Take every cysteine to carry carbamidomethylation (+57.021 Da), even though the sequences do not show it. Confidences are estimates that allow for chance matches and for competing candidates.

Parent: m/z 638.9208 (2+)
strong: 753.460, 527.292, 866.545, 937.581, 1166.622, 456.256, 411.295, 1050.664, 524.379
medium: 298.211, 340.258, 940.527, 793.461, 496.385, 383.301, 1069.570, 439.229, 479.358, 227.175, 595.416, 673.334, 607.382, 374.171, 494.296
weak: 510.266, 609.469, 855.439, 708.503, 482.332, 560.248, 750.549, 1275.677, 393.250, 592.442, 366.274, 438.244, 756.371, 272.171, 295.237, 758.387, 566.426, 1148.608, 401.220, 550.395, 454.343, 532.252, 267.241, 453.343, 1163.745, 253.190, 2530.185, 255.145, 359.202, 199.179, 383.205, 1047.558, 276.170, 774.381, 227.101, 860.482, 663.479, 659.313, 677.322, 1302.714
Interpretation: LLLALLLAPSPR (99%)
Modifications: none | Elemental formula: C61H109N15O14 | Precursor error: -0.6 ppm | Share of listed intensity explained: 72% | Cleavages seen: 9 of 11 | Protein match: Proline-, glutamic acid- and leucine-rich protein 1 (Pelp1, Q9DBD5) | Neutral mass: 1275.827 Da
Fragment annotation:
  199.179 a2
  227.175 b2
  255.145 y2-NH3
  272.171 y2
  298.211 int(LLA)
  340.258 b3
  359.202 y3
  383.301 a4
  411.295 b4
  438.244 y4-H2O
  439.229 y4-NH3
  456.256 y4
  496.385 a5
  510.266 y5-NH3
  524.379 b5
  527.292 y5
  750.549 b7
  753.460 y7
  866.545 y8
  937.581 y9
  1050.664 y10
  1163.745 y11

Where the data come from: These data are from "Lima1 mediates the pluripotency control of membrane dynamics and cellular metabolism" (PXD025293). Origin (species): Mus musculus. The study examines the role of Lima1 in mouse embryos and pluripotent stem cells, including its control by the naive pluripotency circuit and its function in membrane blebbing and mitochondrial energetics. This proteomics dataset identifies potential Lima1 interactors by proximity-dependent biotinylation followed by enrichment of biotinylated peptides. Sample conditions: treatment: proximity-dependent biotinylation of Lima1 interactors; extract: anti-biotin antibody enrichment of biotinylated peptides. The digestion used trypsin. What were the spectra measured on? timsTOF Pro. Where isotope peaks gave a fragment's charge, it was converted to its singly charged m/z.